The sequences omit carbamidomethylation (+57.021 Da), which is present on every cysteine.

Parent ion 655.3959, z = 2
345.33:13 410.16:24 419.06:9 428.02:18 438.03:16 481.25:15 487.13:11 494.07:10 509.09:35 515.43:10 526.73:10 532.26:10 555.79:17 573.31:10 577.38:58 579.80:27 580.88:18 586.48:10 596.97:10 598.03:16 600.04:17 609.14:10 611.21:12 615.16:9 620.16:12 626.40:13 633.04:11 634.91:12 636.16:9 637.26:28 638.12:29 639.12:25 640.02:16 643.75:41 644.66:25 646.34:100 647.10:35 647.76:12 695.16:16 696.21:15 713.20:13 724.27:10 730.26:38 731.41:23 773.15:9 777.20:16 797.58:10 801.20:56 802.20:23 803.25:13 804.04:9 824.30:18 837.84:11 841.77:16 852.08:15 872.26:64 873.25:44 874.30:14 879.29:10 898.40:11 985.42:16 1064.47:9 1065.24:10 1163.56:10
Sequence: VGPALAAGNTIVVK (confident, 99%)
Modified residues: none
Precursor mass error: +0.5 ppm
Intensity explained: 44%
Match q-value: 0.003
Source protein: Aldehyde dehydrogenase domain-containing protein (KP509_24G037400, A0A8T2RTV5)
Protein positions: 182-195
Protein's organism: Ceratopteris richardii
Stretches of unproven order: V1-G2, P3-A4, N9-V12
Fragment annotation:
a(5) 410.16
b(5) 438.03
b(6) 509.09
y(12) 2+ 577.38
b(8) 637.26
prec-H2O 2+ 646.34
y(7)-NH3 713.20
y(7) 730.26
y(7) iso1 731.41
y(8) 801.20
y(8) iso1 802.20
y(9) 872.26
y(9) iso1 873.25
y(10) 985.42
b(12) 1064.47
b(13) 1163.56

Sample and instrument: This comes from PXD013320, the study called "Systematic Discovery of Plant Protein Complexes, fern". This one is from Ceratopteris richardii. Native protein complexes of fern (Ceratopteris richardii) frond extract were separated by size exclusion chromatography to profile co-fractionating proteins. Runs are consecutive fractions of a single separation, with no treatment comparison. The sample: run type: fraction series; material: frond extract; extract: native extract, size exclusion chromatography. The protease here was trypsin. MS used: Orbitrap Fusion. Fragment masses are of low resolution, good to about 0.5 m/z.